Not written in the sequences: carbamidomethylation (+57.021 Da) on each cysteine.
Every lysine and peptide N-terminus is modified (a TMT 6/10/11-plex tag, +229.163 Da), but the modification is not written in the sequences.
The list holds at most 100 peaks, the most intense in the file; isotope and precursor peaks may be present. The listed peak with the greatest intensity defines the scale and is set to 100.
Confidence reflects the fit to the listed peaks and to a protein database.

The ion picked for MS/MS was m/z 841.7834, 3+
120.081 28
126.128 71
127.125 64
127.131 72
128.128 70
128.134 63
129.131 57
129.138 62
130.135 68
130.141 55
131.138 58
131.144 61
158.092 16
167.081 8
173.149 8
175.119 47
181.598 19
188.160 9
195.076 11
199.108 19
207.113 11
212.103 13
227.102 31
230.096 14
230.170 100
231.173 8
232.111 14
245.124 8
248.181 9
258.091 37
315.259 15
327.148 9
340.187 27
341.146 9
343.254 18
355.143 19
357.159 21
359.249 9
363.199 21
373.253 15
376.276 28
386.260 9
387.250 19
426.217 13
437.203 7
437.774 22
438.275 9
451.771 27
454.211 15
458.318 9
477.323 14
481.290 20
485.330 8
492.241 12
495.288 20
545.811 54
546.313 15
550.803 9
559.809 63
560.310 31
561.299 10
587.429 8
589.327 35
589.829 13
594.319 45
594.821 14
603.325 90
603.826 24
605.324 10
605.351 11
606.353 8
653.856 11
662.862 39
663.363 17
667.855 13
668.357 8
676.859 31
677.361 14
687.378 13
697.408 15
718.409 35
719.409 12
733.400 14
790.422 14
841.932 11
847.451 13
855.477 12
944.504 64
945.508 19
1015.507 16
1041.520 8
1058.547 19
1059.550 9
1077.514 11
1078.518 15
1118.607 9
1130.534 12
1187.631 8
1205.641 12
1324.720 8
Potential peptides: {"KGEESESFLNPELLETSR": 0.99}
Monoisotopic mass: 2522.3270 Da; Precursor error: +0.5 ppm; Intensity explained: 70%; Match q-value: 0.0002; Protein: RB binding protein 6, ubiquitin ligase (Rbbp6, A0ABK0LEQ4); Residues: 980-997; Measured neutral mass: 2522.328 Da; Residues the ladder does not order: G2-E3, T16-S17
Fragment ions: immonium F 120.081; tag reporter 126.128; tag reporter 127.125; tag reporter 127.131; tag reporter 128.128; tag reporter 128.134; tag reporter 129.131; tag reporter 129.138; tag reporter 130.135; tag reporter 130.141; tag reporter 131.138; tag reporter 131.144; y(1)-NH3 158.092; y(1) 175.119; int PE-CO 199.108; int NP 212.103; int PE 227.102; whole tag 230.170; whole tag 13C 231.173; y(2)-NH3 245.124; int PEL 340.187; int NPE 341.146; y(3) 363.199; b(3)++ 387.250; b(4)++ 451.771; y(4) 492.241; b(5)++ 495.288; b(6)-H2O++ 550.803; b(6)++ 559.809; b(6)++ 13C 560.310; b(1) 587.429; b(7)-H2O++ 594.319; b(7)-H2O++ 13C 594.821; b(7)++ 603.325; b(7)++ 13C 603.826; y(5) 605.324; b(8)-H2O++ 667.855; b(8)-H2O++ 13C 668.357; b(8)++ 676.859; b(8)++ 13C 677.361; y(6) 718.409; y(6) 13C 719.409; b(9)++ 733.400; b(10)++ 790.422; y(7) 847.451; y(8) 944.504; y(8) 13C 945.508; y(9)-NH3 1041.520; y(9) 1058.547; y(9) 13C 1059.550; b(6) 1118.607; b(7)-H2O 1187.631; b(7) 1205.641

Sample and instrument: The sample analysed here came from Rattus norvegicus. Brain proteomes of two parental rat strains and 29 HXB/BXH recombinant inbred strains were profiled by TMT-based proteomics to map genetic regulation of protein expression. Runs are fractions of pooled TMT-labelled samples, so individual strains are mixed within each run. Sample details: material: whole brain. Proteolysis: trypsin. Which instrument and fragmentation? Orbitrap Fusion and HCD.